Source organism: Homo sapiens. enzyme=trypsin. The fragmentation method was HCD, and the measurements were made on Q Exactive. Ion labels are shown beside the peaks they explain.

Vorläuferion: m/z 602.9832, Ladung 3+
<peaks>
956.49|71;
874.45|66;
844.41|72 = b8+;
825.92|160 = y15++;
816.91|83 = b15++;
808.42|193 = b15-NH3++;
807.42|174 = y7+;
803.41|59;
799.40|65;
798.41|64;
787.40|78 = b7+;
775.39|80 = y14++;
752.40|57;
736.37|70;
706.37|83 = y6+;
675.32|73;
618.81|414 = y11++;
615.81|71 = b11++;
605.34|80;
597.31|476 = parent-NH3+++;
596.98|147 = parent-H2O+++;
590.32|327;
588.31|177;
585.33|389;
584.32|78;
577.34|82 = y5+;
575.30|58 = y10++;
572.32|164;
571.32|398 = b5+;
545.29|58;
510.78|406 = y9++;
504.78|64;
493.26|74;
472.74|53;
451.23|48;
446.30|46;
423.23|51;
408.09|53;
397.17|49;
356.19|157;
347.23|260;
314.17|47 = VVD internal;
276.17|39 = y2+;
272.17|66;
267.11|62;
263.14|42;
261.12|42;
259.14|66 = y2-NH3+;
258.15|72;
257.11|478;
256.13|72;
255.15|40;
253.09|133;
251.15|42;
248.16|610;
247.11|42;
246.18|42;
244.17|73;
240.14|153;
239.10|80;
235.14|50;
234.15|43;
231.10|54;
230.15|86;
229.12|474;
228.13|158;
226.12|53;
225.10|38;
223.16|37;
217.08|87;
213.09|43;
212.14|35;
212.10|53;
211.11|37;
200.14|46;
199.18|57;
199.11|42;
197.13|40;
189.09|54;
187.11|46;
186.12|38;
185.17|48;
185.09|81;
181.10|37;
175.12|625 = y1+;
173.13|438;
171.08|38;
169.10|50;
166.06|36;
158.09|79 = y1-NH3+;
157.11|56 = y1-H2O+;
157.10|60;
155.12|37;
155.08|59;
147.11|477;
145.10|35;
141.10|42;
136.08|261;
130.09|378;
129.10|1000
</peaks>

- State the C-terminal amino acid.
  The residue is arginine (R).

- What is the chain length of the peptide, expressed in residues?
  The peptide has 16 residues.

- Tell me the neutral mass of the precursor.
  The neutral mass is 1805.928 Da, from (m/z − 1.00728) × 3.

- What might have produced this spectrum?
  RTVVDSEGRTETTVTR (high, 99%)

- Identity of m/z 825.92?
  It is y15++ at m/z 825.92: the last 15 residues (TVVDSEGRTETTVTR), charge 2+.

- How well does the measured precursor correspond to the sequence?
  That is an error of +2.6 ppm, since the calculated m/z is 602.9817.

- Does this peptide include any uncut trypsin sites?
  2, namely after R1 and R9.